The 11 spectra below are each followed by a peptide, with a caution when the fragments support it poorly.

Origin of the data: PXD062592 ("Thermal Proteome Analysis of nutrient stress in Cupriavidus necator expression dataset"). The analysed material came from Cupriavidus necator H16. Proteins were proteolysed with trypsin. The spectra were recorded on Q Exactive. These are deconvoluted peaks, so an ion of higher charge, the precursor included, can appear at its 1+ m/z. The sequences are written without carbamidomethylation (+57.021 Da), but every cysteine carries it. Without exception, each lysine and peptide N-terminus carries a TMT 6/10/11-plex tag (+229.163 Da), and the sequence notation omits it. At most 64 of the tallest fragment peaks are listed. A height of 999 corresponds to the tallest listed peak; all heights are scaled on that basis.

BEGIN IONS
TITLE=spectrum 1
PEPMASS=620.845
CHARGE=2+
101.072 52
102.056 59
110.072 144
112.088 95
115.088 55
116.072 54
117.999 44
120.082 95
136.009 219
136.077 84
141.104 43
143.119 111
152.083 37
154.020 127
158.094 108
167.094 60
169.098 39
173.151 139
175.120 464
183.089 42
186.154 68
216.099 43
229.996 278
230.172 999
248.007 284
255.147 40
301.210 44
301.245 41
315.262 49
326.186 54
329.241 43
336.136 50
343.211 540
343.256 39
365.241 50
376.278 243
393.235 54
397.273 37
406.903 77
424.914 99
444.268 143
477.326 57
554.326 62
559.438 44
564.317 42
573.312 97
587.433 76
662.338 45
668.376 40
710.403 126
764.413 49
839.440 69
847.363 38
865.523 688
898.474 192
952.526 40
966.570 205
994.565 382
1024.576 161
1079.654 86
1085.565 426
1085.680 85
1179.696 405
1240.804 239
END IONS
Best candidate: VDEPIDPAR (prob. 35%)
Peak annotations: Imm-E (102.056); Imm-R-NH3 (112.088); y1-NH3 (158.094); y1 (175.120); tag ion (230.172); a1 (301.245); y3-NH3 (326.186); b1 (329.241); y3 (343.211); b2 (444.268); b3 (573.312); y6 (668.376); b6 (898.474)

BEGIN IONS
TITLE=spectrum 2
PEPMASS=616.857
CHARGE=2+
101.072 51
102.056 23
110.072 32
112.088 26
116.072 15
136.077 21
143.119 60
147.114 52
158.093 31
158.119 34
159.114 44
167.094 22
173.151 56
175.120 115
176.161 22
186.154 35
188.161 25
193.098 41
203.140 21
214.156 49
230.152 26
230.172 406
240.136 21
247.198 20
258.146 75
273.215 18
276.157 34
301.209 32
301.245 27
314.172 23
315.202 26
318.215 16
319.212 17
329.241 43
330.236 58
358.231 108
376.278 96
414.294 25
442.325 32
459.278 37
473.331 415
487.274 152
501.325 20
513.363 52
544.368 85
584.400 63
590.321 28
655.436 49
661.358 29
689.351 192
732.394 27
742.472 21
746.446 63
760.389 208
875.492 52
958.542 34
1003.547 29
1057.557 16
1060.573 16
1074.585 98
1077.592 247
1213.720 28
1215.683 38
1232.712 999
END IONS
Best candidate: QEMAAPK (prob. 55%)
Peak annotations: Imm-Q (101.072); Imm-E (102.056); tag ion (230.172); int AAP (240.136); a1 (330.236); b1 (358.231); y1 (376.278); a2 (459.278); y2 (473.331); b2 (487.274); y3 (544.368); a3 (590.321); a4 (661.358); b4 (689.351); a5 (732.394); y5 (746.446); b5 (760.389); y6 (875.492); p (1232.712)

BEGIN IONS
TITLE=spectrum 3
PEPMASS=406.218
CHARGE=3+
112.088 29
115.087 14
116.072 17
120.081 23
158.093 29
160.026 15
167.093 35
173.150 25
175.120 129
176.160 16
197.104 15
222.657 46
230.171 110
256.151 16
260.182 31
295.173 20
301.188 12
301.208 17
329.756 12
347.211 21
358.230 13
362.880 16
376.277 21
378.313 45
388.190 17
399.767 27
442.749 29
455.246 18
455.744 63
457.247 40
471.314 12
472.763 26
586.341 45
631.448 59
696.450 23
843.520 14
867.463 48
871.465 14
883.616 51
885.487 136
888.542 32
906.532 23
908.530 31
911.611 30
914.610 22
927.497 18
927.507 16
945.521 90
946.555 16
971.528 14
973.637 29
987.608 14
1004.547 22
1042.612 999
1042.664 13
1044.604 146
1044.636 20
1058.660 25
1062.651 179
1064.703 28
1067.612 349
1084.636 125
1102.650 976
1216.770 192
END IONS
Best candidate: none found

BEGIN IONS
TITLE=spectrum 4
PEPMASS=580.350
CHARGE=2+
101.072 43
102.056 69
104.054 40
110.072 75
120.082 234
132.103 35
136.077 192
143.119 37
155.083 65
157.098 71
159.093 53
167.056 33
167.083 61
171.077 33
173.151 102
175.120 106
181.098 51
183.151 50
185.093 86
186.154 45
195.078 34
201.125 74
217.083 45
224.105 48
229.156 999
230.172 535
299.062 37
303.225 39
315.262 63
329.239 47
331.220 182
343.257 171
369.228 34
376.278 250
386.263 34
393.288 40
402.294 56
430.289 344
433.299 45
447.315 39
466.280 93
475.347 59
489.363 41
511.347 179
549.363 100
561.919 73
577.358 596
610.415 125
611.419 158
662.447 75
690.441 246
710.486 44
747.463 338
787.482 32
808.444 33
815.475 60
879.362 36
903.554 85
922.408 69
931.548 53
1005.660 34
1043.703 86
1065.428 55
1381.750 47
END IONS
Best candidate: not identified

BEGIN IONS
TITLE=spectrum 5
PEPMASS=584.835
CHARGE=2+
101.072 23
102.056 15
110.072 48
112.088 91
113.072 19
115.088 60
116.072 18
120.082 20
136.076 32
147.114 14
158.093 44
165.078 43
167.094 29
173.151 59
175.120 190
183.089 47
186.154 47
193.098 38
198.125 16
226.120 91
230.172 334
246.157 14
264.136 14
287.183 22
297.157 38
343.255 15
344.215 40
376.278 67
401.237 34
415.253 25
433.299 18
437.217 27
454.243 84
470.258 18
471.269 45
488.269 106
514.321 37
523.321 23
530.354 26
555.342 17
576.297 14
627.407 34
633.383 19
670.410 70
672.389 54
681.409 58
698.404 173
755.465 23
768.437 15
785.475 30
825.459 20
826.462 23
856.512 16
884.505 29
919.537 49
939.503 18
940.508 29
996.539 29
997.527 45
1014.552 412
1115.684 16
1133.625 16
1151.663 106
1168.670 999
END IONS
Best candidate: NGSPLPQAR (prob. 85%)
Mods: only the fixed ones | Molecular formula: C47[13C]4H86N15[15N]O15 | Source protein: SDR family oxidoreductase (H16_A1325, Q0KC06)
Peak annotations: Imm-Q (101.072); Imm-R-NH3 (112.088); y1-NH3 (158.093); y1 (175.120); tag ion (230.172); y2 (246.157); b1 (344.215); b2 (401.237); y4-NH3 (454.243); b3-H2O (470.258); y4 (471.269); b3 (488.269); a5 (670.410); y6 (681.409); b5 (698.404); y7 (768.437); y8 (825.459); p (1168.670)

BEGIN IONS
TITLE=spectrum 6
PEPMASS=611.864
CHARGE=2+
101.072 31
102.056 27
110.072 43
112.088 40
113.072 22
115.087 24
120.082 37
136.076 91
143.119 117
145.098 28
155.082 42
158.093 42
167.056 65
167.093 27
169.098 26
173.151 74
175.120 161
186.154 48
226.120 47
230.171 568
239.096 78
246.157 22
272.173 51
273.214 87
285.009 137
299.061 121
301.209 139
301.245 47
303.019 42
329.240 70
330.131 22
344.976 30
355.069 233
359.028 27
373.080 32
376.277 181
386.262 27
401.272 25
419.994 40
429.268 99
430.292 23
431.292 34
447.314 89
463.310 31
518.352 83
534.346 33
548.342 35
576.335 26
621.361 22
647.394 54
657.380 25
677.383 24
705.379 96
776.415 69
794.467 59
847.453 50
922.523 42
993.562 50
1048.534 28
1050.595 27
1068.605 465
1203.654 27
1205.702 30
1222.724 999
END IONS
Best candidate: AQFEAAK (prob. 90%)
Mods: only the fixed ones | Molecular formula: C50[13C]8H93N11[15N]2O15
Peak annotations: Imm-Q (101.072); Imm-E (102.056); Imm-F (120.082); tag ion (230.171); a1 (273.214); b1 (301.209); y1 (376.277); a2 (401.272); b2 (429.268); y2-NH3 (430.292); y2 (447.314); y3 (518.352); a3 (548.342); b3 (576.335); y4 (647.394); a4 (677.383); b4 (705.379); b5 (776.415); y5 (794.467); b6 (847.453); y6 (922.523); p (1222.724)

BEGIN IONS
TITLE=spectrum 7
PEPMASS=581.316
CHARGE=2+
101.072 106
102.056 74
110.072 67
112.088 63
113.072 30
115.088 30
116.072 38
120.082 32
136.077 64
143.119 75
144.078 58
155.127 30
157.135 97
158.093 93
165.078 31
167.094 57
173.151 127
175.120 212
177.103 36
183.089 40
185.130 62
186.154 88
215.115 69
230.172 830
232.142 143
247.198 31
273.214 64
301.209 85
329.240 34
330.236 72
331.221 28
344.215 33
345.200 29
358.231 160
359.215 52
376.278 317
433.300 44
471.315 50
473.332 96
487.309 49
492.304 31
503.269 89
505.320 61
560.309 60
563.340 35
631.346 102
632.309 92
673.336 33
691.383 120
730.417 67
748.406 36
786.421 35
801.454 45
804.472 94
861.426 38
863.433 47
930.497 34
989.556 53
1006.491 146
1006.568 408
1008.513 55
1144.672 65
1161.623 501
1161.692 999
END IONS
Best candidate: AMQAVAEGR (prob. 90%)
Mods: only the fixed ones | Molecular formula: C45[13C]4H85N14[15N]O15S
Peak annotations: Imm-Q (101.072); Imm-E (102.056); Imm-R-NH3 (112.088); y1-NH3 (158.093); y1 (175.120); y2-NH3 (215.115); tag ion (230.172); y2 (232.142); a1 (273.214); b1 (301.209); b3 (560.309); b4 (631.346); b5 (730.417); b6 (801.454); y8 (861.426); b7 (930.497)

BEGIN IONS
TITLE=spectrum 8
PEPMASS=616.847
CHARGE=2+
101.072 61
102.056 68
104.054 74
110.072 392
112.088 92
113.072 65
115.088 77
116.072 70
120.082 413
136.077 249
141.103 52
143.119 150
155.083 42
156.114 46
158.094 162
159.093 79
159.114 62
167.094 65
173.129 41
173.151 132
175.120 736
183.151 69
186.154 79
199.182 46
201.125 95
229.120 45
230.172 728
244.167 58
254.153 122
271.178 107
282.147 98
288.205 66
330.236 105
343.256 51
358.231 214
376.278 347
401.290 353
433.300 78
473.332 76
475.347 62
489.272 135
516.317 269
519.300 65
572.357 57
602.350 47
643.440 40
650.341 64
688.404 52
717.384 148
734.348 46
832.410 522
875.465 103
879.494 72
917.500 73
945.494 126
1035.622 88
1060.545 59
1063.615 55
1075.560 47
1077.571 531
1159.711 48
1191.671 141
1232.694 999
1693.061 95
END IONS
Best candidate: QMLDDLLR (prob. 98%)
Mods: only the fixed ones | Molecular formula: C50[13C]4H94N13[15N]O16S | Source protein: Dihydrolipoyllysine-residue acetyltransferase component of acetoin cleaving system (acoC, P27747)
Peak annotations: Imm-Q (101.072); Imm-M (104.054); Imm-R-NH3 (112.088); y1-NH3 (158.094); y1 (175.120); tag ion (230.172); y2-NH3 (271.178); y2 (288.205); a1 (330.236); b1 (358.231); y3 (401.290); b2 (489.272); y4 (516.317); b3 (602.350); b4 (717.384); b5 (832.410); y7 (875.465); a6 (917.500); b6 (945.494); p (1232.694)

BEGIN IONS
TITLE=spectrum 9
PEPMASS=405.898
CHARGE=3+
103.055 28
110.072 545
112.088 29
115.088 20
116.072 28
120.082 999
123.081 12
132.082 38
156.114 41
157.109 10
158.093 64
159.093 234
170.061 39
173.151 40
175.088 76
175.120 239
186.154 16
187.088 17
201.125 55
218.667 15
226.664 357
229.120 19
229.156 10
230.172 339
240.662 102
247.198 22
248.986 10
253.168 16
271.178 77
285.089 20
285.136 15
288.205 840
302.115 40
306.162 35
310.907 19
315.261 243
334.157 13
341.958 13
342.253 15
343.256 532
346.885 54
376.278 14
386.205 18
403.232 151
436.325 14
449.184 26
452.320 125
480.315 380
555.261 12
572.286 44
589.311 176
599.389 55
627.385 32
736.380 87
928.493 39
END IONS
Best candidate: LHFWDLR (prob. 90%)
Mods: only the fixed ones | Molecular formula: C56[13C]4H87N14[15N]O12 | Source protein: Methanethiol oxidase (H16_B1000, Q0K2I3)
Peak annotations: Imm-H (110.072); Imm-R-NH3 (112.088); Imm-F (120.082); y1-H2O (157.109); y1-NH3 (158.093); Imm-W (159.093); y1 (175.120); int DL-CO (201.125); int DL (229.120); tag ion (230.172); b2++ (240.662); y2-NH3 (271.178); int HF (285.136); y2 (288.205); int WD (302.115); int FW-CO (306.162); a1 (315.261); int FW (334.157); b1 (343.256); y3-NH3 (386.205); y3 (403.232); int FWD (449.184); a2 (452.320); b2 (480.315); y4-NH3 (572.286); y4 (589.311); a3 (599.389); b3 (627.385); y5 (736.380); b5 (928.493)

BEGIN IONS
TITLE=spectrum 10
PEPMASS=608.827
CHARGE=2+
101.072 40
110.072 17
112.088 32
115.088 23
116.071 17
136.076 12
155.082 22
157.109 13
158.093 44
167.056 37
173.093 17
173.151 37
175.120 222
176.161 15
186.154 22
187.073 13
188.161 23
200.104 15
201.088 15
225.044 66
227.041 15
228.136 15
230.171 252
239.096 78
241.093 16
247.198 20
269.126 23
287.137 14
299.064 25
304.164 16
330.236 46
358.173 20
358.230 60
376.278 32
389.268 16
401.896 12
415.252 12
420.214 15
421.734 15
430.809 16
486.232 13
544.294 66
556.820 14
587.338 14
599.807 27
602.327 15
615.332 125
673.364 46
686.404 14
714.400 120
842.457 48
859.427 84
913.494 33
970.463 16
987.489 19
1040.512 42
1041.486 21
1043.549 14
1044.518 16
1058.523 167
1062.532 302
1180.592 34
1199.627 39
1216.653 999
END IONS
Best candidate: QGEAVQAER (prob. 99%)
Mods: only the fixed ones | Molecular formula: C47[13C]4H86N15[15N]O18 | Source protein: Ribonuclease E (cafA2, Q0K8K8)
Peak annotations: Imm-Q (101.072); Imm-R-NH3 (112.088); y1-H2O (157.109); y1-NH3 (158.093); y1 (175.120); tag ion (230.171); y2-NH3 (287.137); y2 (304.164); a1 (330.236); y3-NH3 (358.173); b1 (358.230); b2 (415.252); y4-NH3 (486.232); b3 (544.294); a4 (587.338); y5 (602.327); b4 (615.332); y6 (673.364); a5 (686.404); b5 (714.400); b6 (842.457); y8 (859.427); b7 (913.494); p (1216.653)

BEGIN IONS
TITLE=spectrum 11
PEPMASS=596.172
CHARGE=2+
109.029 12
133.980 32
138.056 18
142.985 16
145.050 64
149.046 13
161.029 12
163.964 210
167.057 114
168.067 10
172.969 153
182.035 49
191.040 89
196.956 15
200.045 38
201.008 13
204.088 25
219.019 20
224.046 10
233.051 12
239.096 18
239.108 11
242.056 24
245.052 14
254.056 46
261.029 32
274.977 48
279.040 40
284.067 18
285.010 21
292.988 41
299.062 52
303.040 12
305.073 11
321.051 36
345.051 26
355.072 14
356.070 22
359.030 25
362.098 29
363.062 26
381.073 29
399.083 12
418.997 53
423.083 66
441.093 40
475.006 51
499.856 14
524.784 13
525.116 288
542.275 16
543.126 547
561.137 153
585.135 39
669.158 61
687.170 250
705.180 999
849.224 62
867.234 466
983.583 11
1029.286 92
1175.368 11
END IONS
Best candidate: not identified